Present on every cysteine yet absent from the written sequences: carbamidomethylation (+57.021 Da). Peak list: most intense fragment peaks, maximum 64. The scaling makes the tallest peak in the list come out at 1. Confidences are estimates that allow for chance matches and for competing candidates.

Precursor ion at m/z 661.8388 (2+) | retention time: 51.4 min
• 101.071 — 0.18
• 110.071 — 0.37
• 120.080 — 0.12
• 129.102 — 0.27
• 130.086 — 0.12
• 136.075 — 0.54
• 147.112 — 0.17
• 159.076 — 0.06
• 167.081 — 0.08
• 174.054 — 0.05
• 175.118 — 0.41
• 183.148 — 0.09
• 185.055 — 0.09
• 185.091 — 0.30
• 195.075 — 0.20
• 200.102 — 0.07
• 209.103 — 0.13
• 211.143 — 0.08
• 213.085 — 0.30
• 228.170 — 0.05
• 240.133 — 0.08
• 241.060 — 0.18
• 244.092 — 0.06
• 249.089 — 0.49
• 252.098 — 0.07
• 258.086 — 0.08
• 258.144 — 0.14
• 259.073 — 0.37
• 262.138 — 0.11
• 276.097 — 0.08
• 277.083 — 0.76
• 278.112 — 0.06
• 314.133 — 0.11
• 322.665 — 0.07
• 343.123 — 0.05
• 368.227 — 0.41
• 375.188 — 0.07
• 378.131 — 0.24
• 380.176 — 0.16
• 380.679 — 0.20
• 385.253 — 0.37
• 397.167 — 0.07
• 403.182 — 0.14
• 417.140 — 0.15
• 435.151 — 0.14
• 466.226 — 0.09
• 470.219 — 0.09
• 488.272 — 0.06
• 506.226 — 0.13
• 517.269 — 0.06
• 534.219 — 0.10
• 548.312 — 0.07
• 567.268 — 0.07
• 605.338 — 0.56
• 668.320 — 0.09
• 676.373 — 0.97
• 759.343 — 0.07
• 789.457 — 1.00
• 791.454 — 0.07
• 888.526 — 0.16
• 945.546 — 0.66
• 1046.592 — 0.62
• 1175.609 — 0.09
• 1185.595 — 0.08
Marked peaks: 175.118 = y1 +R | 385.253 = y3 +PL | 548.312 = y4 +Y | 605.338 = y5 +G | 676.373 = y6 +A | 789.457 = y7 +I | 888.526 = y8 +V | 945.546 = y9 +G | 1046.592 = y10 +T | 277.083 = b2 +M[Oxidation]E | 378.131 = b3 +T | 435.151 = b4 +G | 534.219 = b5 +V | 368.227 = y3-NH3 | 213.085 = b2-CH4SO | 259.073 = b2-H2O | 314.133 = b3-CH4SO | 417.140 = b4-H2O | 470.219 = b5-CH4SO | 249.089 = a2 | 506.226 = a5 | 159.076 = internal TG | 183.148 = internal PL-CO | 211.143 = internal PL | 240.133 = internal TGV-H2O | 258.144 = internal TGV | 136.075 = Imm-Y
Call: M[Oxidation]ETGVIAGYPLR
Probability: 99%
Modifications: oxidation on M1
Formula: C58H95N15O18S
Error: -5.3 ppm
Matched intensity: 68%
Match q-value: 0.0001
From protein: Elongation factor G (fusA, A0A0K2G9I2)
Protein positions: 549-560
Organism: Nitrospira moscoviensis
Residues the ladder does not order: M1-E2, P10-L11
Likely also present: HAGHIQDYNYITTGFDK, 3+, precursor 660.64. Ions: 147.112 = y1 | 209.103 = b2 | 262.138 = y2 | 403.182 = b4 | 466.226 = y4 | 668.320 = y6 | 759.343 = b7

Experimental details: Sampled organism(s): Nitrospira moscoviensis. Sample conditions: run type: fraction series; strain: M-1; genome: NZ_CP011801.1; material: cells; medium: NOB mineral salts medium with nitrite; setting: membrane bioreactor, steady state; extract: soluble protein fraction, high pH reversed-phase fractionated; fraction: high pH fraction 4. Digested with trypsin. What were the spectra measured on? Q Exactive.